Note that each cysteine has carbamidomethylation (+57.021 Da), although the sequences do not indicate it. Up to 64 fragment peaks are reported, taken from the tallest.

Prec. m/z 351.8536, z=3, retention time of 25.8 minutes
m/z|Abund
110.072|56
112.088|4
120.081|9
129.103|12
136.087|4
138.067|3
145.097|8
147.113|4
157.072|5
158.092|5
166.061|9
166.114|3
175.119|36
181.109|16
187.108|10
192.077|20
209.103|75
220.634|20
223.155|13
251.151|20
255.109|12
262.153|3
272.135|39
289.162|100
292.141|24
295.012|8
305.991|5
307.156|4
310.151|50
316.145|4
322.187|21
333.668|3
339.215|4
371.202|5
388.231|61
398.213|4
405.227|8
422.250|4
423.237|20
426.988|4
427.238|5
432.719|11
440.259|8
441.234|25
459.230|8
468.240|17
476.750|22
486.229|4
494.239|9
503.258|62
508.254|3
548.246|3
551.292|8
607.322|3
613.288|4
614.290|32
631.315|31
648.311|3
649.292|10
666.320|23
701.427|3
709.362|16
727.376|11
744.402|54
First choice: TAHLQDVNR - 0.99
PTMs: none
Elemental formula: C43H72N16O15
Monoisotopic mass: 1052.5363 Da
Error: +2.5 ppm
Explained intensity: 82%
Backbone bonds with an ion: 8 of 8
Taxon: Homo sapiens
Precursor neutral mass: 1052.539 Da
Fragment assignments: 110.07 = imm(H), 112.09 = imm(R-NH3), 145.10 = a2, 158.09 = y1-NH3, 175.12 = y1, 181.11 = int AH-CO, 209.10 = int AH, 223.16 = int HL-CO, 251.15 = int HL, 272.14 = y2-NH3, 289.16 = y2, 292.14 = b3-H2O, 307.16 = y5-H2O 2+, 310.15 = b3, 322.19 = int AHL, 333.67 = b6 2+, 371.20 = y3-NH3, 388.23 = y3, 405.23 = b4-H2O, 423.24 = b4, 432.72 = y7-NH3 2+, 441.23 = y7 2+, 468.24 = y8-NH3 2+, 476.75 = y8 2+, 486.23 = y4-NH3, 494.24 = int HLQD, 503.26 = y4, 551.29 = b5, 614.29 = y5-NH3, 631.32 = y5, 648.31 = b6-H2O, 649.29 = b6-NH3, 666.32 = b6, 727.38 = y6-NH3, 744.40 = y6

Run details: Sample origin: Homo sapiens. Peptides were fragmented with HCD.